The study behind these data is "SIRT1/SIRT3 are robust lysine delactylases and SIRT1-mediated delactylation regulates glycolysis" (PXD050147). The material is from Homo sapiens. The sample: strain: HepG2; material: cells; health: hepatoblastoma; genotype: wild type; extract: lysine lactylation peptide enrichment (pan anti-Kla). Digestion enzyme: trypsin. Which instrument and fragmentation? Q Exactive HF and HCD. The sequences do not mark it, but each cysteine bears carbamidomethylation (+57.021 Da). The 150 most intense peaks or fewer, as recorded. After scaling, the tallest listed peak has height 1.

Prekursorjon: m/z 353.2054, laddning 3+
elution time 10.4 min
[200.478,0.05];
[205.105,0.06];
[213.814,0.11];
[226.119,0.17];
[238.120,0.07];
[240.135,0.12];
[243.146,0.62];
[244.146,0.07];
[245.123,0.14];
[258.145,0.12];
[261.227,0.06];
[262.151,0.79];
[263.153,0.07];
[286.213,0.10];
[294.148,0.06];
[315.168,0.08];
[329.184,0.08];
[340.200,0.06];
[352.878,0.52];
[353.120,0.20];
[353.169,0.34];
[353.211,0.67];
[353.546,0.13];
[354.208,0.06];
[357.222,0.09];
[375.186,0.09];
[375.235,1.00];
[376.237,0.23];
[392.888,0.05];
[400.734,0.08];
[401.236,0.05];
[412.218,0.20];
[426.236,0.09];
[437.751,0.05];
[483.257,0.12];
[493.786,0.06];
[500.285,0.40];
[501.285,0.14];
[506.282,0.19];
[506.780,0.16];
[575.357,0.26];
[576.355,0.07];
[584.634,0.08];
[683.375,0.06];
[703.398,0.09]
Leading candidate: KEPGAK(+72.02)ISR
How sure: 75%
Other possibilities: none found
What each peak is: 226.119 PGA internal, 240.135 b2-H2O, 245.123 y2-NH3, 258.145 b2, 262.151 y2, 263.153 y2 isotope, 329.184 GAK(+72.02) internal, 357.222 y3-H2O, 375.235 y3, 376.237 y3 isotope, 400.734 y7 2+, 401.236 y7 2+ isotope, 412.218 b4, 426.236 PGAK(+72.02) internal, 483.257 b5, 575.357 y4, 683.375 b6